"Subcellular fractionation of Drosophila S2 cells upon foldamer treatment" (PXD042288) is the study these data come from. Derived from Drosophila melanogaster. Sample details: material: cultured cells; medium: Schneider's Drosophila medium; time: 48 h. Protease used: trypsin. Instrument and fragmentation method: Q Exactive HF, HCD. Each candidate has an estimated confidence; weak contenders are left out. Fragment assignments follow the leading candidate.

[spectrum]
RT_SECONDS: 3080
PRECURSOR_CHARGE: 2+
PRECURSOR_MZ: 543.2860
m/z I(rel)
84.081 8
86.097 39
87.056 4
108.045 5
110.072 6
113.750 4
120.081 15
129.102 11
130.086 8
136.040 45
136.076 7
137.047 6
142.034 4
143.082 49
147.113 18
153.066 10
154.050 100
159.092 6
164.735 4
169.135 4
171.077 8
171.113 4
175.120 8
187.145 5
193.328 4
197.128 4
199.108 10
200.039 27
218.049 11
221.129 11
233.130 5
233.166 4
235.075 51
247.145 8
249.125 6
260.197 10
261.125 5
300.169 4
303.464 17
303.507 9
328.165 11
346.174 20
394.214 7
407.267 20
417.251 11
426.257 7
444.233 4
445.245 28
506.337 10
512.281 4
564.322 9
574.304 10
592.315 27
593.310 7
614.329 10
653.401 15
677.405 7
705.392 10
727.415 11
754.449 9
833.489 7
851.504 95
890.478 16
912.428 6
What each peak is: y1 = 147.113; y2 = 260.197; y3 = 407.267; y4 = 506.337; y5 = 653.401; y6 = 754.449; y7 = 851.504; y7++ = 426.257; b2 = 235.075; y1-H2O = 129.102; y1-NH3 = 130.086; y7-H2O = 833.489; y7-H2O++ = 417.251; b2-CH4SO = 171.077; internal PTF-H2O = 328.165; internal PTF = 346.174; internal FVF = 394.214; internal PTFV = 445.245; internal PTFVF = 592.315; immonium K-NH3 = 84.081; immonium L/I = 86.097; immonium F = 120.081
Proposed peptide: SM(ox)PTFVFLK - probable
Chemical formula: C52H80N10O13S
Theoretical neutral mass: 1084.5627 Da
Precursor mass error: -4.8 ppm
Share of listed intensity explained: 47%
Specificity: one end was not made by the enzyme
Stretches of unproven order: S1-M2